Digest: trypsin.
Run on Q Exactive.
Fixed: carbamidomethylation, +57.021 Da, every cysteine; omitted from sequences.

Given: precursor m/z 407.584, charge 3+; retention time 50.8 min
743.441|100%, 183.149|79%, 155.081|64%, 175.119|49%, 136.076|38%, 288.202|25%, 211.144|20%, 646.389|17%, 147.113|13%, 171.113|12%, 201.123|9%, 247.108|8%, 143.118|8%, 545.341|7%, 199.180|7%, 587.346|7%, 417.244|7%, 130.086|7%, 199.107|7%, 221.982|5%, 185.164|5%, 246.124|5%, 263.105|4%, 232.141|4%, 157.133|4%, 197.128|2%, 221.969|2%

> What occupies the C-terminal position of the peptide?
R (arginine).

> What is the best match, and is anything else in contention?
GPIPLPTKIER [99%]

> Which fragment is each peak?
175.12 y1+, 417.24 y3+, 545.34 y4+, 646.39 y5+, 743.44 y6+, 155.08 b2+, 171.11 internal PT-CO, 183.15 internal PI-CO, 199.11 internal PT, 211.14 internal PI

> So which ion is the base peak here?
The ion y6+ gives the peak at m/z 743.441; it corresponds to the last 6 residues (PTKIER), charge 1+.